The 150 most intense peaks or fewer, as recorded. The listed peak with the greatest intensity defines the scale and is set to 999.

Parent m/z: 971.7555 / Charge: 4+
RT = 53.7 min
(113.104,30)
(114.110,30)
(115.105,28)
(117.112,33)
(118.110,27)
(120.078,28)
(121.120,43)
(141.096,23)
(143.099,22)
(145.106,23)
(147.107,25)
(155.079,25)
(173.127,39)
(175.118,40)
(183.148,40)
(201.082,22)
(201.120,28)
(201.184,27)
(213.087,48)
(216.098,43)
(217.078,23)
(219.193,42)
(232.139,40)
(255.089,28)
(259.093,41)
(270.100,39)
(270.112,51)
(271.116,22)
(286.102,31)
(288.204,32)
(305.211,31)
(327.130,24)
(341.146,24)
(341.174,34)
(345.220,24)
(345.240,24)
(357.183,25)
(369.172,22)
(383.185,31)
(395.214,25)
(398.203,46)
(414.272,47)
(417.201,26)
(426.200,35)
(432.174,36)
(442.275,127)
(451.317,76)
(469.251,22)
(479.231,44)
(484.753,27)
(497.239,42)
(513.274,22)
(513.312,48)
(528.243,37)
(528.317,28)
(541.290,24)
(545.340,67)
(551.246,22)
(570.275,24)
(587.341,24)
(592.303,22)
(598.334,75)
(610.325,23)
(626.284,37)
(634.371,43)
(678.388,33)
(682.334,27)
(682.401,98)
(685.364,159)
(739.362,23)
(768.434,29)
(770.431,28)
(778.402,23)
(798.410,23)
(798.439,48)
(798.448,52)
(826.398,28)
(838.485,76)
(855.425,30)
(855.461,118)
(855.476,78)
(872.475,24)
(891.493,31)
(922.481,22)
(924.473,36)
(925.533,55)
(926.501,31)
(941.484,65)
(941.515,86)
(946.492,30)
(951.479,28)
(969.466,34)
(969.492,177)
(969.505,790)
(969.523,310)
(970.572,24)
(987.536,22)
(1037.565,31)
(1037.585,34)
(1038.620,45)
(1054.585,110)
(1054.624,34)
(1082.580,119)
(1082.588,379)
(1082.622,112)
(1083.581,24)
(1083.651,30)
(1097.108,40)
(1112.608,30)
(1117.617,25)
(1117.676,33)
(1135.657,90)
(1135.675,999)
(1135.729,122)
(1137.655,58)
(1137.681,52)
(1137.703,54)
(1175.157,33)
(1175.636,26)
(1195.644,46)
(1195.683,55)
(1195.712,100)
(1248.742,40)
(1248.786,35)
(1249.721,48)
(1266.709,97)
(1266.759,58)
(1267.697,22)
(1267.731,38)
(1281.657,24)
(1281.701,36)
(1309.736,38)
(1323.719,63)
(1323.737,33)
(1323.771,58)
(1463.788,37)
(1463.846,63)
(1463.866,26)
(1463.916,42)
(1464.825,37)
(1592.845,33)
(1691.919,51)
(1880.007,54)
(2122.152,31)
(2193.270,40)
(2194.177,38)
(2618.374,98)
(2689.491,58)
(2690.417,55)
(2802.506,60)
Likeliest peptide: [iTRAQ8plex]-HAGDLGNILAGPDGVAEISITDSQIPLSGVHSILGR (confidence 0.99)
Modifications: an iTRAQ 8-plex tag on the N-terminus
Chemical formula: C162[13C]7H279N48[15N]O55
Calculated mass: 3883.0746 Da
Explained intensity: 40%
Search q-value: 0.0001
Neutral mass: 3882.993 Da
Assignments: 175.118: y1, 232.139: y2, 345.220: y3, 545.340: y5, 682.401: y6, 838.485: y8, 925.533: y9, 1038.620: y10, 1135.657: y11, 1248.742: y12, 1463.846: y14, 1880.007: y18, 2122.152: y20, 1097.108: y21++, 1175.157: y23++, 2618.374: y26, 2802.506: y28, 442.275: b1, 513.312: b2, 685.364: b4, 798.439: b5, 855.461: b6, 969.505: b7, 1082.588: b8, 1195.683: b9, 598.334: b9++, 1266.709: b10, 1323.737: b11, 1592.845: b14, 1691.919: b15, 946.492: b17++, 528.317: y5-NH3, 951.479: b7-H2O, 1037.565: b19-H2O++, 414.272: a1, 941.515: a7, 327.130: internal GPDG, 341.146: internal AGPD, 417.201: internal SITD, 432.174: internal TDSQ, 305.211: whole tag, 113.104: reporter, 114.110: reporter, 115.105: reporter, 117.112: reporter, 118.110: reporter, 121.120: reporter

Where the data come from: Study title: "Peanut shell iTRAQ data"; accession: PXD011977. This sample is of Arachis hypogaea origin. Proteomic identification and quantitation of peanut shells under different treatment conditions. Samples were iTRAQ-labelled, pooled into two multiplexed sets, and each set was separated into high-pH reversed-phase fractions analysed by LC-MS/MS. Experimental condition: run type: fraction series; material: shell; extract: high-pH reversed-phase peptide fraction; itraq channels: mixed treatment conditions. Proteolytic enzyme: trypsin. Mass spectrometer used: TripleTOF 5600.